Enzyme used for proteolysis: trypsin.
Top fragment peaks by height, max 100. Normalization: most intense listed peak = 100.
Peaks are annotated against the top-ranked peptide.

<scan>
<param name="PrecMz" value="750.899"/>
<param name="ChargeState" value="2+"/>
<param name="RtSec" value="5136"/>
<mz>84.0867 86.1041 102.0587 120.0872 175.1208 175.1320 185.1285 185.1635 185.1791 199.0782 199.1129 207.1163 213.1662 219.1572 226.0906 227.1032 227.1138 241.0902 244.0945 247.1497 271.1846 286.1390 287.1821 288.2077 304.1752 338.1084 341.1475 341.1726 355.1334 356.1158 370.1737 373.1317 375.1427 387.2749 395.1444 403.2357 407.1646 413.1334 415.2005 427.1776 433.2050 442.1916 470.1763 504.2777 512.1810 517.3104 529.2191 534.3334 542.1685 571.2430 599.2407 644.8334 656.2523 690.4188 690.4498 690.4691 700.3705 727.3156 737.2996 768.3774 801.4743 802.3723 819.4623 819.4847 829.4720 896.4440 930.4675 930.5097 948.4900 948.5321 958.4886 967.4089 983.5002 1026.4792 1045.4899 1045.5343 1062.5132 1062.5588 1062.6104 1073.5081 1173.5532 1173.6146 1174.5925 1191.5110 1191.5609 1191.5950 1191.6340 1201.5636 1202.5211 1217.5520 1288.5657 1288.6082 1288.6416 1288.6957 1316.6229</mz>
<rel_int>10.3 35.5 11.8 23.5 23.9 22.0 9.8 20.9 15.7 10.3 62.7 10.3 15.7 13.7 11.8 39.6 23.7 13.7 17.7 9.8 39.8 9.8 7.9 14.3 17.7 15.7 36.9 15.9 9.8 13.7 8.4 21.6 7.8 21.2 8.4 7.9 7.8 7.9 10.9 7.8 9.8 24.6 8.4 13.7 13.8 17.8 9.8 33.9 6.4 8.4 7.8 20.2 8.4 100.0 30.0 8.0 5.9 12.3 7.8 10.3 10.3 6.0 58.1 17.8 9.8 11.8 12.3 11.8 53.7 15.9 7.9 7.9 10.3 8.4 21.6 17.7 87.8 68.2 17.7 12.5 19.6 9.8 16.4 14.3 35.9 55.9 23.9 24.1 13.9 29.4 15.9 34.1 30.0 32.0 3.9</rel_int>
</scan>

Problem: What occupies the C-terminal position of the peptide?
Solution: That is arginine (R).

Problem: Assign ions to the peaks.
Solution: y1 at 175.1208, a2 at 185.1635, b2 at 213.1662, y2-NH3 at 271.1846, internal EGV at 286.1390, y2 at 288.2077, internal PEN at 341.1475, internal ENE at 373.1317, y3 at 387.2749, internal GVFV at 403.2357, internal EGVF at 433.2050, y4-NH3 at 517.3104, y4 at 534.3334, internal PENEE at 599.2407, y11^2+ at 644.8334, internal PENEEG at 656.2523, y6 at 690.4188, y7-H2O at 801.4743, y7 at 819.4623, y8-H2O at 930.5097, y8 at 948.5321, y9-NH3 at 1045.5343, y9 at 1062.5588, y10-H2O at 1173.6146, y10-NH3 at 1174.5925, y10 at 1191.5950, y11 at 1288.6416

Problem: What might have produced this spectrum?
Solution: VLPENEEGVFVIR
Reliability: 99%

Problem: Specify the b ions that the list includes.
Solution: b2.

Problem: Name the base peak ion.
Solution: For m/z 690.4188, the assignment is y6: the last 6 residues (GVFVIR), charge 1+.

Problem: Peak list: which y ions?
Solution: y1, y2, y3, y4, y6, y7, y8, y9, y10 and y11.